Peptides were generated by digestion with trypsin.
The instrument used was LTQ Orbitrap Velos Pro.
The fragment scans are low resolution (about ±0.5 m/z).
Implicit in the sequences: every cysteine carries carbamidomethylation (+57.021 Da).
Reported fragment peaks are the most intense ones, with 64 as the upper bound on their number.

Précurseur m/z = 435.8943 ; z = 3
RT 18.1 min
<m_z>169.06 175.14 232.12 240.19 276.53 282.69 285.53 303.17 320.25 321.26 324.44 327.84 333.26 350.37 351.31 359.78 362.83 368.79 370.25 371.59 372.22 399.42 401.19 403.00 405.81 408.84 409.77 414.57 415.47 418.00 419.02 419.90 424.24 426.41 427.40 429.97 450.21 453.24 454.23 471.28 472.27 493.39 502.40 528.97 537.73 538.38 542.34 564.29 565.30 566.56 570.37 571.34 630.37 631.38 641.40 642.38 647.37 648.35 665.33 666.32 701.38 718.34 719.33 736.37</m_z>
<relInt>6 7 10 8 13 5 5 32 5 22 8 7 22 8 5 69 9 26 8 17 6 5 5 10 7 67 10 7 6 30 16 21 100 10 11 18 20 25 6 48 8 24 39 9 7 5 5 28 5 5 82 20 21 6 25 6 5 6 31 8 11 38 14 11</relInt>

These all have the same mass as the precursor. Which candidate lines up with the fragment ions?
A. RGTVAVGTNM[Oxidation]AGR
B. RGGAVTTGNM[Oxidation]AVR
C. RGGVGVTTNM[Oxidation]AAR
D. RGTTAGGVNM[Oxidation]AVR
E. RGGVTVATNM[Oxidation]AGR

(E)
Matches (b and y ions) = 15 for A, 5 for B, 4 for C, 5 for D and 21 for E.

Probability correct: 99%
Annotated peaks: y1 175.14; y2 232.12; y3 303.17; y4 450.21; y5 564.29; y5++ 282.69; y6 665.33; y6++ 333.26; y7 736.37; y7++ 368.79; y8++ 418.00; b4 370.25; b5 471.28; b6 570.37; b7 641.40; b7++ 321.26; b8++ 371.59; b10++ 502.40; y6-NH3 648.35; b5-H2O 453.24; b8-H2O++ 362.83; b9-H2O++ 419.90; b10-H2O++ 493.39; b11-H2O++ 528.97; precursor-H2O+++ 429.97; b5 13C 472.27; y5 13C 565.30; b6 13C 571.34; b7 13C 642.38; y6 13C 666.32